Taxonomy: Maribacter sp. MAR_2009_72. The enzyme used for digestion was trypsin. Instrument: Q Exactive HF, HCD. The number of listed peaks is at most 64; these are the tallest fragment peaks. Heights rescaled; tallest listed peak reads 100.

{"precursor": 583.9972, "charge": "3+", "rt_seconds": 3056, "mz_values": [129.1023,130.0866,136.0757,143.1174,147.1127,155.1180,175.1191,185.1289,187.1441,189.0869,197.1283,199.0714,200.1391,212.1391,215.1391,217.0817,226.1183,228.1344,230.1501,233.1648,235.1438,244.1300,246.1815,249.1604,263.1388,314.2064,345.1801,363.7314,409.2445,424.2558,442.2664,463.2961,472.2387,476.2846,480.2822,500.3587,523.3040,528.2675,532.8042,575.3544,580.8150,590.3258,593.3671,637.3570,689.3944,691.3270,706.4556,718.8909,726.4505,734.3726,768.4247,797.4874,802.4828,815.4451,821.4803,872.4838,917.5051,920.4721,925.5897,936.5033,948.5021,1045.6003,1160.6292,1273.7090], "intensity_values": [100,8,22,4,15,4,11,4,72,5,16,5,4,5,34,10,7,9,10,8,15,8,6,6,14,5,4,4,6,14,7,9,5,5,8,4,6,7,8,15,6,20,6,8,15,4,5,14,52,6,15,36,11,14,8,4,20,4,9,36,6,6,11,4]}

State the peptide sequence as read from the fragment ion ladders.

Precursor at m/z 583.9972 and 3+, hence neutral mass 1748.970 Da.

y ions: C-terminus first, starting mass water plus a proton (19.018):
y1 175.1191: +156.1013 = R
y(n) 476.2846: +301.1655 = an unassigned stretch
y(n) 590.3258: +114.0412 = N
y(n) 689.3944: +99.0686 = V
y(n) 802.4828: +113.0884 = L/I
y(n) 917.5051: +115.0223 = D
y(n) 1045.6003: +128.0952 = K
y(n) 1160.6292: +115.0289 = D
y(n) 1273.7090: +113.0798 = L/I
Interval from the last y ion to the full peptide (MH+): 476.27 = an unassigned stretch

For the b series, read from the N-terminus and start from a proton (1.007):
b2 215.1391: +214.1318 = a gap that may be L/I + T (this step gives no order)
b3 314.2064: +99.0673 = V
b(n) 948.5021: +634.2957 = an unassigned stretch

From b 314.2064, y 1273.7090 and the neutral mass: 163.07 = Y

These singly charged ions give only part of the sequence: (214.1318 Da)VYLDKDLVN(301.1655 Da)R. Read L as L or I.

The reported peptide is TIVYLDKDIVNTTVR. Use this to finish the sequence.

Gap 214.1318 -> TI (214.132)
Gap 301.1655 -> TTV (301.164)
The peptide's calculated mass is 1748.967 Da.

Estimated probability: 99%
Fragment matches: immonium Y at 136.0757, y1 at 175.1191, a2 at 187.1441, b2-H2O at 197.1283, b2 at 215.1391, b3 at 314.2064, int. LDKD at 472.2387, y4 at 476.2846, y9++ at 523.3040, y10++ at 580.8150, y5 at 590.3258, y11++ at 637.3570, y6 at 689.3944, y12++ at 718.8909, y13++ at 768.4247, y7 at 802.4828, y8 at 917.5051, b8 at 948.5021, y9 at 1045.6003, y10 at 1160.6292, y11 at 1273.7090